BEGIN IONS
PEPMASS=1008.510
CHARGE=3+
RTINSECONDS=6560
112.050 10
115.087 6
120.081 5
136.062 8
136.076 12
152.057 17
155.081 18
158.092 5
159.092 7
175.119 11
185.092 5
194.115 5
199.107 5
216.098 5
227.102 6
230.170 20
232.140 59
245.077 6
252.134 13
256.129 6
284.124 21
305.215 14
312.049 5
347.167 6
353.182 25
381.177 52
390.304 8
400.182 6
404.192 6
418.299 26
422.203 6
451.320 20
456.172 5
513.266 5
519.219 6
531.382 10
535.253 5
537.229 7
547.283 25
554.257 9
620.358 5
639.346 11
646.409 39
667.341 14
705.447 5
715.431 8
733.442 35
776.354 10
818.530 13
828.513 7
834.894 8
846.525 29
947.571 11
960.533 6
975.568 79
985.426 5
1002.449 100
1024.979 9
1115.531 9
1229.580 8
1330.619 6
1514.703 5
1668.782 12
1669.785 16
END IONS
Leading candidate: [+304.2071]-LLDSLEPPGEPGPSTNIPENDTVDGR (0.99)
Modified residues: a TMTpro tag on the N-terminus; Monoisotopic mass: 3022.5056 Da; Cleavages seen: 17 of 25; Species: Homo sapiens; Precursor neutral mass: 3022.508 Da
Peak identities: internal PG 155.081; y1-NH3 158.092; y1 175.119; internal PS 185.092; internal EP-CO 199.107; internal TN 216.098; internal EP 227.102; y2 232.140; internal PPG 252.134; internal PGE 284.124; whole tag 305.215; y3 347.167; internal EPPG 381.177; a1 390.304; internal PSTN 400.182; b1 418.299; internal PEND 456.172; internal PSTNI 513.266; b2 531.382; internal PPGEPG 535.253; y5 547.283; internal PGPSTN 554.257; b3 646.409; a4 705.447; b4-H2O 715.431; b4 733.442; y7 776.354; a5 818.530; b5-H2O 828.513; y16^2 834.894; b5 846.525; a6 947.571; b6 975.568; y9-NH3 985.426; y9 1002.449; y20^2 1024.979; y10 1115.531; y11 1229.580; y12 1330.619; y14 1514.703; y16 1668.782; y16+i 1669.785

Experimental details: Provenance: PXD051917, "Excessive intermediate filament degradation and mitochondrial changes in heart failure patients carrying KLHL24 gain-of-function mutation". Organism: Homo sapiens. The protease here was trypsin. Measured on Orbitrap Exploris 480 (HCD).